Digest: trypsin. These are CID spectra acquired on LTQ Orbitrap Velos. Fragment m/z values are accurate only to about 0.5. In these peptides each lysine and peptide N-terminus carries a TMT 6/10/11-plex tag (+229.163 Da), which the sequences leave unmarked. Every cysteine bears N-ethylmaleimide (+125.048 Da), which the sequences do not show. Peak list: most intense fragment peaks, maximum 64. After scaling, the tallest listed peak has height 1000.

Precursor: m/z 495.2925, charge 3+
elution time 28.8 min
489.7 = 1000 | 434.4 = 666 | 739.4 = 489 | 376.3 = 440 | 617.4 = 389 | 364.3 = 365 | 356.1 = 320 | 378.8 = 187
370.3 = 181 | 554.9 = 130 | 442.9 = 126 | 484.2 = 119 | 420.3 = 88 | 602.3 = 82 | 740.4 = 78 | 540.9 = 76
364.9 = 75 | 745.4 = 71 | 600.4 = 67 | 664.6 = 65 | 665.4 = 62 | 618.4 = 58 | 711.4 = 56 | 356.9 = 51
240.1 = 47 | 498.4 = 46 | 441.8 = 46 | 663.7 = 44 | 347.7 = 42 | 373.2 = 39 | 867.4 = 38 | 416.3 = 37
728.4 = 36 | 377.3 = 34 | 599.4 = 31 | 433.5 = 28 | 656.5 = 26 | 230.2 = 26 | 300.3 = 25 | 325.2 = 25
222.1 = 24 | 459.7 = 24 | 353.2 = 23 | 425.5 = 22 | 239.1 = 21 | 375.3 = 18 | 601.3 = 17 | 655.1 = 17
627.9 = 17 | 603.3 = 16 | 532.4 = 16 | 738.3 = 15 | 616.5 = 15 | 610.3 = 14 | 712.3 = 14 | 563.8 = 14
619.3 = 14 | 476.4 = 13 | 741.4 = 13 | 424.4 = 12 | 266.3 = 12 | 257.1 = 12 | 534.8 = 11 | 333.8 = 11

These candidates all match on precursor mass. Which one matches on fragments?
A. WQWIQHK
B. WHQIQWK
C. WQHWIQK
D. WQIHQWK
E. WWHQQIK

Best fit: E
b and y ions matched to peaks: 6 for A, 4 for B, 7 for C, 4 for D and 15 for E.

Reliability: very high
Explained peaks:
370.3 → b3++
373.2 → y4++
376.3 → y1
377.3 → y1 isotope
416.3 → b1
434.4 → b4++
441.8 → y5++
498.4 → b5++
554.9 → b6++
599.4 → y3-H2O
600.4 → y3-NH3
601.3 → y3-NH3 isotope
602.3 → b2
603.3 → b2 isotope
617.4 → y3
618.4 → y3 isotope
711.4 → a3
728.4 → y4-NH3
739.4 → b3
740.4 → b3 isotope
745.4 → y4
867.4 → b4